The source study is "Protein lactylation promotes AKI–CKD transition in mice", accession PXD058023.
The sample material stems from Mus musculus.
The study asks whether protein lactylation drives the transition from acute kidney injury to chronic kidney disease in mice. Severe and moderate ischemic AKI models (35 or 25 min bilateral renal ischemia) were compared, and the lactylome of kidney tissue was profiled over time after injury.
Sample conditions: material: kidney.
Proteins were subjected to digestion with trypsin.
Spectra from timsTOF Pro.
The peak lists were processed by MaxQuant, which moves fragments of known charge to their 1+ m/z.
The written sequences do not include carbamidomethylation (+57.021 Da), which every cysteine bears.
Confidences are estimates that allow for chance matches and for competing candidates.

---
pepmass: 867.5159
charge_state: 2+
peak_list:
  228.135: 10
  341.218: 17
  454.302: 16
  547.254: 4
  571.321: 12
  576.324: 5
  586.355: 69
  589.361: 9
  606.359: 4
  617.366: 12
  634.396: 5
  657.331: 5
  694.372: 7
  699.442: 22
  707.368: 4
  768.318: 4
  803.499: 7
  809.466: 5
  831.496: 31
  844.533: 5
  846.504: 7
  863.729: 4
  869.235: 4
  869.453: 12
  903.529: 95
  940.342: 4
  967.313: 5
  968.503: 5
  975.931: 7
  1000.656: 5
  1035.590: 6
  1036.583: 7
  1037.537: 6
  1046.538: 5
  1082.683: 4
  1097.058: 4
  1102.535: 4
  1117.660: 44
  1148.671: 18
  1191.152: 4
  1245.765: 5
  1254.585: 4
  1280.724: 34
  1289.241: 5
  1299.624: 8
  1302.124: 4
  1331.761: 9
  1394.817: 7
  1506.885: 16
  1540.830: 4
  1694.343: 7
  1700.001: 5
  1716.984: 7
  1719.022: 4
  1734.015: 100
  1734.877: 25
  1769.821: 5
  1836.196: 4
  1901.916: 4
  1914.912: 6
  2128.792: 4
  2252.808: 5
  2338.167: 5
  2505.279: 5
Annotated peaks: 586.355 -> y5 | 699.442 -> y6 | 846.504 -> y7 | 903.529 -> y8 | 1117.660 -> y9 | 1280.724 -> y10 | 1506.885 -> y12 | 228.135 -> b2 | 341.218 -> b3 | 454.302 -> b4 | 617.366 -> b5 | 831.496 -> b6 | 1035.590 -> b8 | 1148.671 -> b9 | 809.466 -> y13-NH3++ | 803.499 -> a6 | 1734.015 -> parent
Sequences that fit:
* VQLLYK[hydroxyisobutyryl]GFLPTLQK (90%)
Mods: hydroxyisobutyrylation on K6
Formula: C84H136N18O21
Calculated monoisotopic mass: 1733.0127 Da
Error: +2.6 ppm
Cleavages seen: 8 of 13
Protein's organism: Mus musculus
Neutral mass: 1733.017 Da